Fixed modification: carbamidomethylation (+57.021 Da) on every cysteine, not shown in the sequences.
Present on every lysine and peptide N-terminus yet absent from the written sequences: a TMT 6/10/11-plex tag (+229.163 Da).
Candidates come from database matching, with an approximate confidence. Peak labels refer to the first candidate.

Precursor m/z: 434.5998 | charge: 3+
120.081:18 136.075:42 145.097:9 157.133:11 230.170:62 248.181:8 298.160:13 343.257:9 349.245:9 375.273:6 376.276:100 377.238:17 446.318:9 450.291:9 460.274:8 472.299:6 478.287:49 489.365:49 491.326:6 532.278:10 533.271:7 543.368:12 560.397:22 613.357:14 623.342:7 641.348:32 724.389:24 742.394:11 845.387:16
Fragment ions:
m/z 376.28: y1
m/z 489.37: y2
m/z 560.40: y3
m/z 377.24: b1
m/z 478.29: b2
m/z 641.35: b3
m/z 742.39: b4
m/z 543.37: y3-NH3
m/z 460.27: b2-H2O
m/z 623.34: b3-H2O
m/z 724.39: b4-H2O
m/z 349.25: a1
m/z 450.29: a2
m/z 613.36: a3
m/z 120.08: imm. F
m/z 136.08: imm. Y
m/z 230.17: intact tag
Candidates: {"FTYTALK": "99%"}
Monoisotopic mass: 1300.7797 Da
Mass error: -1.6 ppm
Matched intensity: 81%
Bond coverage: 6 of 6
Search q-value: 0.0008
Organism: Homo sapiens
Residues whose order the peaks leave open: none

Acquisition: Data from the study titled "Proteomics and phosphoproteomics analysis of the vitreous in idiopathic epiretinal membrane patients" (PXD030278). Species sampled: Homo sapiens. Recorded for this sample: material: vitreous humor. Protein cleavage by trypsin. These are HCD spectra acquired on Orbitrap Exploris 480.